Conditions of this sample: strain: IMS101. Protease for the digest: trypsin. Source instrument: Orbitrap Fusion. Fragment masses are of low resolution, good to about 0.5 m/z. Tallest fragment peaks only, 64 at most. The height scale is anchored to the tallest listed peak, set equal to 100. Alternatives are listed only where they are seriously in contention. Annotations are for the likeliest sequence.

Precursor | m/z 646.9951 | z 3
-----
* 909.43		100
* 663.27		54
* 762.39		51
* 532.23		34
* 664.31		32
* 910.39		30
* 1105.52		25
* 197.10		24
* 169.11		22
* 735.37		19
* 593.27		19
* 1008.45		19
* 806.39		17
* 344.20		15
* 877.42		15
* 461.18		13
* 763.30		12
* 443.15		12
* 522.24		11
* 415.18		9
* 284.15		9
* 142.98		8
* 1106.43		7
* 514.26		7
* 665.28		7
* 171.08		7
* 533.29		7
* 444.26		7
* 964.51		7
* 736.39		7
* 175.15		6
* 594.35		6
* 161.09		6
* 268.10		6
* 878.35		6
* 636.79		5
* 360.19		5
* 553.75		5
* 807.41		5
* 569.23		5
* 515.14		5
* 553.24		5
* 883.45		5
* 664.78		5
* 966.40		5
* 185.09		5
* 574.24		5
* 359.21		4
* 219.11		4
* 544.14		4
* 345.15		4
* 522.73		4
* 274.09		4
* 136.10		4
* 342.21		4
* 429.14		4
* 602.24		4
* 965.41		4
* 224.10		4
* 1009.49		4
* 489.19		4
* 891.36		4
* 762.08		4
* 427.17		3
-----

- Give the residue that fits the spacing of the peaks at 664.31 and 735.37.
  Here the gap is 71.06, a match for alanine (A) with its residue mass of 71.04.

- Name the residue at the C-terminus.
  R (arginine).

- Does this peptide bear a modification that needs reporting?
  Yes. What should be reported: carbamidomethylation on C4.

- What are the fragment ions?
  {"136.10": "Imm-Y", "142.98": "a2", "171.08": "b2", "175.15": "y1", "284.15": "b3", "342.21": "y3-NH3", "359.21": "y3", "522.24": "y4", "522.73": "b11-H2O²⁺", "532.23": "b11²⁺", "574.24": "a6", "593.27": "y5", "594.35": "y5 iso1", "602.24": "b6", "664.31": "y6", "664.78": "b15-H2O²⁺", "735.37": "y7", "736.39": "y7 iso1", "806.39": "y8", "807.41": "y8 iso1", "877.42": "y9", "878.35": "y9 iso1", "964.51": "y10", "965.41": "y10 iso1", "1105.52": "a12"}

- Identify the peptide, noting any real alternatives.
  AVIC(+57.02)ASTGNTSAAAAAYALR
Assignment confidence: confident, 99%
Lower-ranked matches: -